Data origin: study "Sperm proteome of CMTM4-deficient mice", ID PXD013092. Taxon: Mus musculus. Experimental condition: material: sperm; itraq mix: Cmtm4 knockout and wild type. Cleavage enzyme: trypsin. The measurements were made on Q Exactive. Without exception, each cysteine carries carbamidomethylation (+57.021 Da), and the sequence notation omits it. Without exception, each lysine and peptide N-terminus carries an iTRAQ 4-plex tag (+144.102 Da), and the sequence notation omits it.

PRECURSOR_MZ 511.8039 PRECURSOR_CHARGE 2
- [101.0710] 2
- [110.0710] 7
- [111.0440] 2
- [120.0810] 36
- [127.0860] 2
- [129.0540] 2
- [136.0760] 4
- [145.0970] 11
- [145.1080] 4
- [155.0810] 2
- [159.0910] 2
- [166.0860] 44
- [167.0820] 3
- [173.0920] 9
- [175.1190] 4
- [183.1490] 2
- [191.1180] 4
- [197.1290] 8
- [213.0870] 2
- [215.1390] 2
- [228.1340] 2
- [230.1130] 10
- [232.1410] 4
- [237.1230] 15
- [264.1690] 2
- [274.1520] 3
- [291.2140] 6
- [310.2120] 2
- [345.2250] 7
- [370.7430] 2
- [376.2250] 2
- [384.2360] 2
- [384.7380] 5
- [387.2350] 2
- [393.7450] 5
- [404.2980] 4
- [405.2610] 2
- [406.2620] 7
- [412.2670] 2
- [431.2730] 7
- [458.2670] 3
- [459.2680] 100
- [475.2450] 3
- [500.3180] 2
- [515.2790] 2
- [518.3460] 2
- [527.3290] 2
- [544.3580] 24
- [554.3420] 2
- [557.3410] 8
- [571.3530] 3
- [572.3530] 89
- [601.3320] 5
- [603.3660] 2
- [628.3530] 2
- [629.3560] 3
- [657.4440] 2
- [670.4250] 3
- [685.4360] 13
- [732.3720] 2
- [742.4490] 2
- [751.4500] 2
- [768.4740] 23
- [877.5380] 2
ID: SLNILTAF
Confidence: firm
Mods: only the fixed ones
Molecular formula: C45[13C]3H79N10[15N]O13
Monoisotopic mass: 1021.5930 Da
Precursor error: +0.3 ppm
Intensity explained: 74%
Backbone bonds with an ion: 7 of 7
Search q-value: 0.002
Neutral mass: 1021.593 Da
Specificity: one end was not made by the enzyme
Annotated peaks:
- [101.0710] 2 "unassigned"
- [110.0710] 7 "unassigned"
- [111.0440] 2 "unassigned"
- [120.0810] 36 "Imm-F"
- [127.0860] 2 "unassigned"
- [129.0540] 2 "unassigned"
- [136.0760] 4 "unassigned"
- [145.0970] 11 "internal TA-CO"
- [145.1080] 4 "intact tag"
- [155.0810] 2 "internal TA-H2O"
- [159.0910] 2 "unassigned"
- [166.0860] 44 "y1+"
- [167.0820] 3 "unassigned"
- [173.0920] 9 "internal TA"
- [175.1190] 4 "unassigned"
- [183.1490] 2 "unassigned"
- [191.1180] 4 "unassigned"
- [197.1290] 8 "internal LT-H2O"
- [213.0870] 2 "unassigned"
- [215.1390] 2 "internal LT"
- [228.1340] 2 "internal LN"
- [230.1130] 10 "unassigned"
- [232.1410] 4 "b1+"
- [237.1230] 15 "y2+"
- [264.1690] 2 "unassigned"
- [274.1520] 3 "unassigned"
- [291.2140] 6 "unassigned"
- [310.2120] 2 "unassigned"
- [345.2250] 7 "b2+"
- [370.7430] 2 "unassigned"
- [376.2250] 2 "unassigned"
- [384.2360] 2 "unassigned"
- [384.7380] 5 "unassigned"
- [387.2350] 2 "unassigned"
- [393.7450] 5 "unassigned"
- [404.2980] 4 "unassigned"
- [405.2610] 2 "unassigned"
- [406.2620] 7 "unassigned"
- [412.2670] 2 "unassigned"
- [431.2730] 7 "a3+"
- [458.2670] 3 "unassigned"
- [459.2680] 100 "b3+"
- [475.2450] 3 "unassigned"
- [500.3180] 2 "unassigned"
- [515.2790] 2 "unassigned"
- [518.3460] 2 "unassigned"
- [527.3290] 2 "unassigned"
- [544.3580] 24 "a4+"
- [554.3420] 2 "b4-H2O+"
- [557.3410] 8 "unassigned"
- [571.3530] 3 "unassigned"
- [572.3530] 89 "b4+"
- [601.3320] 5 "unassigned"
- [603.3660] 2 "unassigned"
- [628.3530] 2 "unassigned"
- [629.3560] 3 "unassigned"
- [657.4440] 2 "a5+"
- [670.4250] 3 "unassigned"
- [685.4360] 13 "b5+"
- [732.3720] 2 "unassigned"
- [742.4490] 2 "unassigned"
- [751.4500] 2 "unassigned"
- [768.4740] 23 "b6-H2O+"
- [877.5380] 2 "unassigned"